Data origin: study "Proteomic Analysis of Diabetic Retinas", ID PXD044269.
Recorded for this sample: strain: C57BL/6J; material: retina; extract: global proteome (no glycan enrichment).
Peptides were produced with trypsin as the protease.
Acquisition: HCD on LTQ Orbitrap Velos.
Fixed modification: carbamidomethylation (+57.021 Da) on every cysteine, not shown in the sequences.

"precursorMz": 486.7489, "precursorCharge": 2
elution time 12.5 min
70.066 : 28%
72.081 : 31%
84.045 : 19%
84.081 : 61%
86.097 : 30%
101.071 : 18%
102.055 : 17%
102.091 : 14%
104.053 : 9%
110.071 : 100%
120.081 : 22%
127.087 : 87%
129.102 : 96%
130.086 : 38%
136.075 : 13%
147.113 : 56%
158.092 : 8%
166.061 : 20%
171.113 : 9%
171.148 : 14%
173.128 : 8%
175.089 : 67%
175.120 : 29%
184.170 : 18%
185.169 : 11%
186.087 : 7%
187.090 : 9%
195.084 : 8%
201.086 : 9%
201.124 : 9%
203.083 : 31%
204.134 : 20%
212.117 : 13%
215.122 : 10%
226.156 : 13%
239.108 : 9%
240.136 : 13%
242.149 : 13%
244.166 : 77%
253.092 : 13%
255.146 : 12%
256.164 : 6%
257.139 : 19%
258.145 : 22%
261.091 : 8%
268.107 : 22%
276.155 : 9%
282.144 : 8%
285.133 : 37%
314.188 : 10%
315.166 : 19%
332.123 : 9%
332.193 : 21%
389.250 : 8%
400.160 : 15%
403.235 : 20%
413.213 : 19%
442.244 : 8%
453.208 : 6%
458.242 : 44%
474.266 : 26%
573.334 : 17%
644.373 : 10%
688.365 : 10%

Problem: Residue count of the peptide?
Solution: Residue count: 8.

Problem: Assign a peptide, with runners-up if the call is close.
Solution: {"FHDLQGQK": "99%"}

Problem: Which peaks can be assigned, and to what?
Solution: 84.045 imm Q-17; 84.081 imm K-17; 86.097 imm L/I; 101.071 imm Q; 110.071 imm H; 120.081 imm F; 129.102 y1-18; 130.086 y1-17; 147.113 y1; 257.139 a2; 258.145 y2-17; 285.133 b2; 315.166 y3-17; 332.193 y3; 400.160 b3; 413.213 y7^2+; 573.334 y5; 688.365 y6

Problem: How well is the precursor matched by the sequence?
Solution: Taking 486.7485 as the calculated m/z, the error equals +0.8 ppm.

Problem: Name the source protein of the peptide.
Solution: Retinol dehydrogenase 12 (Rdh12, Q8BYK4), residues 185 to 192.